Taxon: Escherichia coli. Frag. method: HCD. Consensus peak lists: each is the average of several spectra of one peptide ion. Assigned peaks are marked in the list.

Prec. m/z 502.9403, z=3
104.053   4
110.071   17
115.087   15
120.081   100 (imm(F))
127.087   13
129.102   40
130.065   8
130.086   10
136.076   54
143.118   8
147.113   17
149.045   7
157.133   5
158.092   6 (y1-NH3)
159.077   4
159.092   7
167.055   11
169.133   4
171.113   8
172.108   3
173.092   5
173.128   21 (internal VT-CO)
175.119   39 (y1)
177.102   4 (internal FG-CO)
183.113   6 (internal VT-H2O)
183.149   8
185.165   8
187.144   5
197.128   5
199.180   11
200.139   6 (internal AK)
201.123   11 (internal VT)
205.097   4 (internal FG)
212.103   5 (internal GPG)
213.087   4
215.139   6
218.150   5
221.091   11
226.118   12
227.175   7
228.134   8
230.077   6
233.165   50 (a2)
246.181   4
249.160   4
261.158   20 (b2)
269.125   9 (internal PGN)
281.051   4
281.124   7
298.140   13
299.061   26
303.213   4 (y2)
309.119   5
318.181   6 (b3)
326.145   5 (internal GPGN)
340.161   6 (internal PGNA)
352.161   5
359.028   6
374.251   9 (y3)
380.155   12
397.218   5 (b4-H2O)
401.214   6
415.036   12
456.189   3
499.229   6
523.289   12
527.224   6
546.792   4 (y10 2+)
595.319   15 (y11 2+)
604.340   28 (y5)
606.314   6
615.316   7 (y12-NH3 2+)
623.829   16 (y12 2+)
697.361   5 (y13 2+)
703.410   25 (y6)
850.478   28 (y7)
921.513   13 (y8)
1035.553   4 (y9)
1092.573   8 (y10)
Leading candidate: IFGPGNAFVTEAKR
Estimated probability: 0.99
Modifications: none | Molecular formula: C69H107N19O19 | Backbone bonds with an ion: 12 of 13 | Organism: Escherichia coli | Residues whose order the peaks leave open: T10-E11